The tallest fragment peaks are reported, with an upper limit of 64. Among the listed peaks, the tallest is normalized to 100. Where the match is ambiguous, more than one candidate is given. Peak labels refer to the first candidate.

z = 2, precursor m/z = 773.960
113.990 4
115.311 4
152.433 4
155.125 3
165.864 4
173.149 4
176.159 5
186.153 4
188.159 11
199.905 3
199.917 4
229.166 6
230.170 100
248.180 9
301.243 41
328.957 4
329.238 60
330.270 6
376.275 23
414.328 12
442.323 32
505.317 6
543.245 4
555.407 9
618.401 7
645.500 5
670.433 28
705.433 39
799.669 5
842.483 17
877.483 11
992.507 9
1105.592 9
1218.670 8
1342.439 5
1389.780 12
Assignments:
376.275: y1 +K(tmt)
505.317: y2 +E
618.401: y3 +L
705.433: y4 +S
877.483: y6 +GN(deam)
992.507: y7 +D
1105.592: y8 +L
1218.670: y9 +I
329.238: b1 +(tmt)-V
442.323: b2 +I
555.407: b3 +L
670.433: b4 +D
842.483: b6 +GN(deam)
301.243: a1
414.328: a2
230.170: whole tag
Match: (tmt)-VILDGN(deam)SLEK(tmt)
Estimated confidence: 0.99
Mods: a TMT 6/10/11-plex tag on the N-terminus, deamidation on N6 and a TMT 6/10/11-plex tag on K10
Molecular formula: C63[13C]8H121N13[15N]2O22
Theoretical neutral mass: 1545.9020 Da
Backbone bonds with an ion: 8 of 9
Source protein: Prostaglandin reductase 2 (PTGR2, G1SRP8)
Residues: 107-116
Species: Oryctolagus cuniculus

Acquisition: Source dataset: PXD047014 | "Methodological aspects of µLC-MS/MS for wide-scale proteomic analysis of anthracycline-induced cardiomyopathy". Species: Oryctolagus cuniculus. Conditions of this sample: strain: New Zealand White; material: left ventricular myocardium; tmt channels: daunorubicin-treated and saline control, 3 animals each. The protease here was trypsin. Instrument = Q Exactive; fragmentation = HCD.